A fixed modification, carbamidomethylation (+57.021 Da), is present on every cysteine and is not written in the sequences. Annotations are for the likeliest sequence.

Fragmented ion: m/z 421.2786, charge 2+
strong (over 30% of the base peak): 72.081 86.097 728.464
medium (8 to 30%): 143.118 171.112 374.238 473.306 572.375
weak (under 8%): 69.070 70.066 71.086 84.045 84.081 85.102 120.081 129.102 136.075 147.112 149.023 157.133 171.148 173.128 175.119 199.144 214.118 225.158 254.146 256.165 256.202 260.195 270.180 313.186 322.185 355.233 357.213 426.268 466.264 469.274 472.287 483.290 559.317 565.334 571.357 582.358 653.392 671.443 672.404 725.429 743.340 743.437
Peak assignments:
| m/z | ion |
|---|---|
| 147.112 | y(1) +K |
| 260.195 | y(2) +L |
| 374.238 | y(3) +N |
| 473.306 | y(4) +V |
| 572.375 | y(5) +V |
| 671.443 | y(6) +V |
| 728.464 | y(7) +G |
| 171.112 | b(2) +IG |
| 270.180 | b(3) +V |
| 582.358 | b(6) +VVN |
| 129.102 | y(1)-H2O |
| 357.213 | y(3)-NH3 |
| 565.334 | b(6)-NH3 |
| 143.118 | a(2) |
| 171.148 | internal VV-CO |
| 199.144 | internal VV |
| 214.118 | internal VN |
| 256.165 | internal GVV |
| 313.186 | internal VVN |
| 355.233 | internal GVVV |
| 426.268 | internal VVNL |
| 72.081 | Imm-V |
| 84.081 | Imm-K-NH3 |
| 86.097 | Imm-L/I |
Peptide: IGVVVNLK - almost certain
Modified residues: none
Formula: C39H72N10O10
Error: -0.8 ppm
Cleavages seen: 7 of 7
Protein: Elongation factor Ts (tsf, O82851)
Neutral mass: 840.543 Da

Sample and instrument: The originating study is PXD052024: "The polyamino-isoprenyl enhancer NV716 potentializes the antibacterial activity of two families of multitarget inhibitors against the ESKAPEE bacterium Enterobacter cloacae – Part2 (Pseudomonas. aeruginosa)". Sample: Pseudomonas aeruginosa BWHPSA046. Sample details: strain: PAO1; material: total cell lysate; extract: streptavidin enrichment of desthiobiotin-clicked proteins. Proteins were proteolysed with trypsin. Data acquired on Q Exactive Plus. The software merged each recognised isotope cluster into one peak at charge 1.